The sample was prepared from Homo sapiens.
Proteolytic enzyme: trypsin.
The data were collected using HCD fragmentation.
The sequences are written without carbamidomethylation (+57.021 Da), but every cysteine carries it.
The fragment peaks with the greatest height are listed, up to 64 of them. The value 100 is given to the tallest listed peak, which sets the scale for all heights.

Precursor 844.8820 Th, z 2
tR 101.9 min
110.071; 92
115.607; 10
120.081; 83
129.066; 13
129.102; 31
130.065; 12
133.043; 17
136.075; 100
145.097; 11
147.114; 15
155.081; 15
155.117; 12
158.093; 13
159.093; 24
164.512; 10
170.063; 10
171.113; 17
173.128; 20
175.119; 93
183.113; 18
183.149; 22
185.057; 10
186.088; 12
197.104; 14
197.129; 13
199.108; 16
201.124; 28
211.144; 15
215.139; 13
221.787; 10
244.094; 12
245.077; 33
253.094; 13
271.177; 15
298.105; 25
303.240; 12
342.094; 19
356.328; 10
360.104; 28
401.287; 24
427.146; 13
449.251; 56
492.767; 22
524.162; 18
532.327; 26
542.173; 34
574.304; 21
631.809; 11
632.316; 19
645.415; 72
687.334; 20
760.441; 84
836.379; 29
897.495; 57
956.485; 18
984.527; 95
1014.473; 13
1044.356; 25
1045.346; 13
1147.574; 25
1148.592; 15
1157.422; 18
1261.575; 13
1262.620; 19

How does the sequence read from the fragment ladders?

With m/z 844.8820 and charge 2+, the precursor has a neutral mass of 1687.749 Da.

The y-ion series, read from the C-terminus, with a start of 19.018 (water plus a proton):
y1 175.119: +156.101 = R
y3 401.287: +226.168 = a mass that would fit L/I + L/I
y4 532.327: +131.040 = M
y5 645.415: +113.088 = L/I
y6 760.441: +115.026 = D
y7 897.495: +137.054 = H
y8 984.527: +87.032 = S
y9 1147.574: +163.047 = Y
y10 1262.620: +115.046 = D
Gap from the last y ion to MH+: 426.14 = an unassigned stretch

In the b series, reading runs from the N-terminus and begins at a proton (1.007):
b ion 298.105: +297.098 = a gap (could be C(+57.02) + H, in either order)
b ion 427.146: +129.041 = E
b ion 542.173: +115.027 = D
b ion 1044.356: +502.183 = an unassigned stretch
b ion 1157.422: +113.066 = L/I

Reading, N- to C-terminus: [297.098]EDYSHDLM[226.168]R (unresolved stretches are given as masses). Leu and Ile weigh the same, so both are written L.

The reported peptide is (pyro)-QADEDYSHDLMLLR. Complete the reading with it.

Gap 297.098 -> (pyro)-QAD (297.096)
Gap 226.168 -> LL (226.168)
Its calculated mass is 1687.751 Da, and the precursor gives 1687.749.

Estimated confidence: 99%
Peak labels: 110.071 = Imm-H; 136.075 = Imm-Y; 155.081 = a2; 158.093 = y1-NH3; 175.119 = y1; 245.077 = internal-DE; 253.094 = internal-HD; 271.177 = y2-NH3; 298.105 = b3; 342.094 = internal-DED-H2O; 360.104 = internal-DED; 401.287 = y3; 427.146 = b4; 449.251 = y7 2+; 492.767 = y8 2+; 524.162 = b5-H2O; 532.327 = y4; 542.173 = b5; 574.304 = y9 2+; 631.809 = y10 2+; 645.415 = y5; 687.334 = y11-H2O 2+; 760.441 = y6; 836.379 = parent-NH3 2+; 897.495 = y7; 984.527 = y8; 1044.356 = b9; 1147.574 = y9; 1157.422 = b10; 1262.620 = y10